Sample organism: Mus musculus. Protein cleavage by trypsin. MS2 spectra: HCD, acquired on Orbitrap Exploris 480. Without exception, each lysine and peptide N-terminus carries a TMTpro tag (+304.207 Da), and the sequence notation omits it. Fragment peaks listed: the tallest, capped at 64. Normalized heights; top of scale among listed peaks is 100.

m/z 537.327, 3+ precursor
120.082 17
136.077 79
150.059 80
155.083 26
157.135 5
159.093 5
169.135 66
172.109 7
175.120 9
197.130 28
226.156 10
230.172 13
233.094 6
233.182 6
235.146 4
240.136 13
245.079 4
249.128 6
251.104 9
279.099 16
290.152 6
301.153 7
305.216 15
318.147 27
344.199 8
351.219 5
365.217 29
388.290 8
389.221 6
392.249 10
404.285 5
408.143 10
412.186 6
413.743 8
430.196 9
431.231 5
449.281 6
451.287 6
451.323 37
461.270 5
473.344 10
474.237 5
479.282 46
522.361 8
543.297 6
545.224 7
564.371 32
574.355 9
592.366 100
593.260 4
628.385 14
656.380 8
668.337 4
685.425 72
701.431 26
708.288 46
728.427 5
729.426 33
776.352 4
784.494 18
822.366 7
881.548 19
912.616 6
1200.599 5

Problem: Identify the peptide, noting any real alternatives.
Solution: SSLHPVFSK [very strong]

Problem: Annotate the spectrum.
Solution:
ion	m/z
Imm-F	120.082
whole tag	305.216
PVF internal	344.199
b4 2+	365.217
b1	392.249
b5 2+	413.743
PVFS internal	431.231
a2	451.287
y1	451.323
b2-H2O	461.270
b2	479.282
a3	564.371
b3-H2O	574.355
b3	592.366
y3	685.425
a4	701.431
b4	729.426
y4	784.494
y5	881.548

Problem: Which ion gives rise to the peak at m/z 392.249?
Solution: The identity of the m/z 392.249 peak is b1: the first residue (S), charge 1+.

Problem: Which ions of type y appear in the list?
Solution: y1, y3, y4 and y5.

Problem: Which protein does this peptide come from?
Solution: Copine-7 (Cpne7, Q0VE82), residues 65 to 73.

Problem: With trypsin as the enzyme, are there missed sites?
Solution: None present.